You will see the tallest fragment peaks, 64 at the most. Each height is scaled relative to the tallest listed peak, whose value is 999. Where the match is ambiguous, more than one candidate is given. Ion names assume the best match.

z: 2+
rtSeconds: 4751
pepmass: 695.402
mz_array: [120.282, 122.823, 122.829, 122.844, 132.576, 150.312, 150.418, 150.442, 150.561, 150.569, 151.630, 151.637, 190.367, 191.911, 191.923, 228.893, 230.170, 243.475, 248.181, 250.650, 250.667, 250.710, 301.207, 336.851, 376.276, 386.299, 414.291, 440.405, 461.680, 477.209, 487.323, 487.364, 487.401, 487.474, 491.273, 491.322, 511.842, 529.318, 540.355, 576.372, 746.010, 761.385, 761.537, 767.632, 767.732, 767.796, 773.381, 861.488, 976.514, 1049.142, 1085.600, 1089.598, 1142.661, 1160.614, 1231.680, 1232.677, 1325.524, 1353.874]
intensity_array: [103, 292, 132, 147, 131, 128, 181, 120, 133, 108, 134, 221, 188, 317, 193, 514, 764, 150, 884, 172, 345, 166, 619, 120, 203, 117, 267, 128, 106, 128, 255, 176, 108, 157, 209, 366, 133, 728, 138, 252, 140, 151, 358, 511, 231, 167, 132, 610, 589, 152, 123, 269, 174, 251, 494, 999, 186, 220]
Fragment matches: y1 +K[TMT6plex] (376.276) | y5 (861.488) | y6 +N[Deamidated] (976.514) | y7 +L (1089.598) | b1 +[TMT6plex]-A (301.207) | b2 +L (414.291) | b3 +N[Deamidated] (529.318) | b5 +DE (773.381) | a2 (386.299) | intact tag (230.170)
Proposed sequence: [TMT6plex]-ALN[Deamidated]DELQK[TMT6plex]
Est. probability: 0.98
Molecular formula: C55[13C]8H106N12[15N]2O20
Theoretical neutral mass: 1388.7917 Da

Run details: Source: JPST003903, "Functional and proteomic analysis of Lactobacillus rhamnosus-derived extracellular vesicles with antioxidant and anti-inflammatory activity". Species sampled: Lacticaseibacillus rhamnosus. Enzyme: trypsin. Ion dissociation was performed by HCD.